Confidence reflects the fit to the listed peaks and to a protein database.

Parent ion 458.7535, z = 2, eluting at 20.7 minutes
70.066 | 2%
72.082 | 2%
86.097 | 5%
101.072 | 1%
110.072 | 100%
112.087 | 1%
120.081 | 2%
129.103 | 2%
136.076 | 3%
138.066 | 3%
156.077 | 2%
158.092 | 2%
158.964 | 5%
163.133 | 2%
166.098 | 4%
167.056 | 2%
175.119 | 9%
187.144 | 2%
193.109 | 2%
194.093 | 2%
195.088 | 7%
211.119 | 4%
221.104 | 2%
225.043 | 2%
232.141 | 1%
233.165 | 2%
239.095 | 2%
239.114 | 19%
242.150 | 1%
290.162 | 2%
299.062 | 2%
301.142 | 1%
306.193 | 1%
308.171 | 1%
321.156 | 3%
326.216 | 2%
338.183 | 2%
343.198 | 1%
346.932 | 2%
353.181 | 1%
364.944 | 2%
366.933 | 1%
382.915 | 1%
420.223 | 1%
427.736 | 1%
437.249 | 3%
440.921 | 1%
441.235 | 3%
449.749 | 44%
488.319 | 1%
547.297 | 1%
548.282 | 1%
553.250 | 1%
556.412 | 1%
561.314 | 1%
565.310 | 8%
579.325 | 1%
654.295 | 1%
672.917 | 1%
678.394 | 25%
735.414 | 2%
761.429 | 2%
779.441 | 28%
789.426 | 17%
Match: HTIQVYR
Estimated confidence: 0.99
Monoisotopic mass: 915.4926 Da; Precursor mass error: -0.2 ppm; Intensity explained: 75%; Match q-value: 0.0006; Protein: Ubiquitin thioesterase otulin (OTULIN, Q96BN8)
Assigned peaks: {"immonium V": 72.082, "immonium L/I": 86.097, "immonium Q": 101.072, "immonium H": 110.072, "immonium R-NH3": 112.087, "immonium Y": 136.076, "y1-NH3": 158.092, "y1": 175.119, "a2": 211.119, "b2-H2O": 221.104, "b2": 239.114, "int IQ": 242.150, "y2-NH3": 321.156, "y2": 338.183, "int TIQ": 343.198, "y3-NH3": 420.223, "y3": 437.249, "p-H2O 2+": 449.749, "y4-H2O": 547.297, "y4-NH3": 548.282, "b5-H2O": 561.314, "y4": 565.310, "b5": 579.325, "y5": 678.394, "y6-H2O": 761.429, "y6": 779.441}

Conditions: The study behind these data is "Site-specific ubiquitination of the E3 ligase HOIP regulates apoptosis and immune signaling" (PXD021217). The analysed material came from Homo sapiens. Recorded for this sample: strain: HEK293T; material: cells; extract: GST-linear TUBE pulldown, in-gel tryptic digest. Protein cleavage by trypsin. Run on Q Exactive, fragmented with HCD.